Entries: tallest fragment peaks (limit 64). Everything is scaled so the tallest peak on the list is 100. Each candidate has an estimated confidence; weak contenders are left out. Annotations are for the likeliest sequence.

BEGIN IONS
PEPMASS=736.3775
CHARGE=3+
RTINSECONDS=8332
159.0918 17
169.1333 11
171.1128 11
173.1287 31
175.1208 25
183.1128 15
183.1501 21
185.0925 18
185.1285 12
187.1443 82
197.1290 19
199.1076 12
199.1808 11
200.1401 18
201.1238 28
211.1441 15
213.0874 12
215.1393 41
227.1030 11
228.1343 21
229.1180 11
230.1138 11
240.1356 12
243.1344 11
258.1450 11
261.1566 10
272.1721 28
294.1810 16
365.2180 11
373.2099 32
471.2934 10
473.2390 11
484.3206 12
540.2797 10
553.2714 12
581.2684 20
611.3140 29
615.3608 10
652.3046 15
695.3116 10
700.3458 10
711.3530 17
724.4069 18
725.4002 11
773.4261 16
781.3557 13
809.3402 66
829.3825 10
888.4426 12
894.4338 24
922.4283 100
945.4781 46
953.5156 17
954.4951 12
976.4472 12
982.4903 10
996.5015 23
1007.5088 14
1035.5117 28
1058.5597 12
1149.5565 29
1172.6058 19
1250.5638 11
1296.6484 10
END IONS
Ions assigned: [(922.4283, "b8"), (809.3402, "b7"), (945.4781, "y9"), (1149.5565, "b10"), (1035.5117, "b9"), (894.4338, "a8"), (1172.6058, "y11"), (773.4261, "y7"), (294.1810, "y2"), (183.1128, "y3++"), (1007.5088, "a9"), (1058.5597, "y10"), (473.2390, "y9++"), (365.2180, "y3"), (615.3608, "y5")]
Possible identities:
  DDRTYSALINLGDGTHIAFK: very high
Modifications: none
Calculated monoisotopic mass: 2206.1018 Da
Precursor error: +4.0 ppm
Bond coverage: 9 of 19
Protein match: Catechol O-methyltransferase domain-containing protein 1 (comt-3, Q965W3)
Location: 206-225
Order not shown by the fragments: D1-A7, G12-D13, G14-T15, H16-I17, F19-K20

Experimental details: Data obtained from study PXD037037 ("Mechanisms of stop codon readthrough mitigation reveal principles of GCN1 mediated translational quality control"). Species listed for the study: Caenorhabditis elegans and Homo sapiens. Proteins were digested with trypsin. Acquisition: HCD on Q Exactive HF.